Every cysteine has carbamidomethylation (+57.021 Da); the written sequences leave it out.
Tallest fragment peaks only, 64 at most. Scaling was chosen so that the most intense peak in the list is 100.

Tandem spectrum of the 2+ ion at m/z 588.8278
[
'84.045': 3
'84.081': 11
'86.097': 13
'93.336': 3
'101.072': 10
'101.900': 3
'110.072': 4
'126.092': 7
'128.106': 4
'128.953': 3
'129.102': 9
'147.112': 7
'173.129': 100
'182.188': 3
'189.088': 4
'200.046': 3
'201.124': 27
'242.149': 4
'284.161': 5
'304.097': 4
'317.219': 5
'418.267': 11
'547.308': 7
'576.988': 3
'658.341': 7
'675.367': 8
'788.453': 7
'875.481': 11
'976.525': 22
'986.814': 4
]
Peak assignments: 147.11 y1 +K | 317.22 y3 +GL | 418.27 y4 +T | 547.31 y5 +E | 675.37 y6 +Q | 788.45 y7 +L | 875.48 y8 +S | 976.53 y9 +T | 201.12 b2 +TV | 129.10 y1-H2O | 658.34 y6-NH3 | 284.16 b3-H2O | 173.13 a2 | 189.09 int TS | 242.15 int LQ | 84.05 imm E-H2O | 84.08 imm K-NH3 | 86.10 imm L/I | 101.07 imm Q
Proposed peptides:
- TVTSLQETGLK [near certain]
Modifications: none
Intensity explained: 87%
Backbone bonds with an ion: 8 of 10
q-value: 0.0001
Source protein: Filamin-C (FLNC, Q14315)
Protein positions: 2412-2422
Protein's organism: Homo sapiens
Neutral mass: 1175.641 Da
Order taken from the database: T1-V2, G9-L10

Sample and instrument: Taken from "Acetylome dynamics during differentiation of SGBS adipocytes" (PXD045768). The sample was sourced from Homo sapiens. Experimental condition: strain: SGBS; material: differentiating adipocytes (cells); treatment: adipogenic differentiation; extract: acetyl-lysine immunoaffinity enriched peptides. The peptides result from digestion with trypsin. The instrument used was Q Exactive HF.